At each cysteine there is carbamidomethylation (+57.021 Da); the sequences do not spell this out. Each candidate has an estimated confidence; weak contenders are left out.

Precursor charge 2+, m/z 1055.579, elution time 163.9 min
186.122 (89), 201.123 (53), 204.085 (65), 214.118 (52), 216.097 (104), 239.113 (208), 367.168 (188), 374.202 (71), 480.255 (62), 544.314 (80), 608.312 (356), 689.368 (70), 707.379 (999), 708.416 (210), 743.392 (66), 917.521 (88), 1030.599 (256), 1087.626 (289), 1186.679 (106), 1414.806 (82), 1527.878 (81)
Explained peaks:
b2 +TH: 239.11
b3 +Q: 367.17
b4 +L: 480.26
b5 +Q: 608.31
b6 +V: 707.38
b8 +PL: 917.52
b9 +L: 1030.60
b10 +G: 1087.63
b10 2+: 544.31
b11 +V: 1186.68
b13 +LD: 1414.81
b14 +L: 1527.88
b6-H2O: 689.37
internal NV-CO: 186.12
internal LS: 201.12
internal NV: 214.12
internal TN: 216.10
Best match: THQLQVPLLGVLDLSTNVY [firm]
Modifications: none
Formula: C96H156N24O29
Monoisotopic mass: 2109.1470 Da
Bonds covered: 11 of 18
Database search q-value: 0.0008
Precursor neutral mass: 2109.143 Da

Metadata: Enzyme: trypsin. Analysis was carried out on Q Exactive Plus.